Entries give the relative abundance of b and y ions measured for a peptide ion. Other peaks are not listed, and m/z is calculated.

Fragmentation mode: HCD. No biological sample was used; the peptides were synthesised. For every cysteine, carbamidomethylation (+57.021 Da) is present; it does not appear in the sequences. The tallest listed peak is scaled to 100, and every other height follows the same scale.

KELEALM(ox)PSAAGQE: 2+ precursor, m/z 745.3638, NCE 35
148.06 48 y1
258.14 21 b2
276.12 26 y2
333.14 23 y3
371.23 29 b3
404.18 22 y4
416.22 38 b7²⁺
475.21 14 y5
500.27 26 b4
508.26 11 b9²⁺
543.78 7 b10²⁺
562.25 5 y6
571.31 29 b5
579.30 8 b11²⁺
607.81 8 b12²⁺
659.30 100 y7
684.39 79 b6
831.43 88 b7
1015.51 11 b9
1086.55 16 b10
1157.59 16 b11
1214.61 16 b12

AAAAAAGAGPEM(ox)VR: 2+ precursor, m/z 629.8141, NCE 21
143.08 3 b2
175.12 6 y1
214.12 15 b3
274.19 5 y2
285.16 36 b4
356.19 57 b5
421.22 2 y3
427.23 59 b6
452.22 3 y9²⁺
484.25 31 b7
487.74 5 y10²⁺
523.26 10 y11²⁺
550.27 1 y4
555.29 53 b8
558.78 14 y12²⁺
594.30 4 y13²⁺
612.31 25 b9
647.32 43 y5
704.34 100 y6
775.38 30 y7
832.40 100 y8
838.41 1 b11
903.44 59 y9
974.47 27 y10
985.44 3 b12
1045.51 4 y11
1084.51 4 b13

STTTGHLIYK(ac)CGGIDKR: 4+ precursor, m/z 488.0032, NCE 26
175.12 5 y1
189.09 21 b2
303.21 13 y2
323.19 2 y6²⁺
403.20 4 y7²⁺
418.24 3 y3
501.27 12 y12³⁺
520.28 11 y13³⁺
553.96 26 y14³⁺
569.79 20 y9²⁺
587.64 100 y15³⁺
621.32 18 y16³⁺
626.33 17 y10²⁺
645.37 18 y6
682.87 13 y11²⁺
751.40 3 y12²⁺
779.91 12 y13²⁺
805.40 16 y7
830.44 5 y14²⁺

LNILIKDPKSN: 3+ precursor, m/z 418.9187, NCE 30
133.06 6 y1
220.09 14 y2
223.12 2 y4²⁺
228.13 62 b2
341.22 28 b3
344.68 13 y6²⁺
348.19 8 y3
401.23 16 y7²⁺
445.24 100 y4
454.30 7 b4
457.77 20 y8²⁺
514.31 12 y9²⁺
560.27 18 y5
571.33 17 y10²⁺
688.36 32 y6
801.45 22 y7
914.53 17 y8

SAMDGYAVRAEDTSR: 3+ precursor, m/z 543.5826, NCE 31
159.08 19 b2
175.12 7 y1
290.12 1 b3
363.20 13 y3
405.14 2 b4
417.71 2 y7²⁺
467.24 3 y8²⁺
478.23 2 y4
502.76 14 y9²⁺
584.29 8 y10²⁺
612.80 62 y11²⁺
670.32 100 y12²⁺
678.31 2 y6
727.81 2 b14²⁺
735.84 96 y13²⁺
771.35 6 y14²⁺

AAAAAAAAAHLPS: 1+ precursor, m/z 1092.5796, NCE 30
203.10 4 y2
214.12 3 b3
285.16 6 b4
316.19 2 y3
356.19 14 b5
427.23 28 b6
453.25 16 y4
498.27 45 b7
524.28 11 y5
569.30 60 b8
595.32 6 y6
640.34 52 b9
777.40 97 b10
808.43 2 y9
890.48 100 b11
987.54 2 b12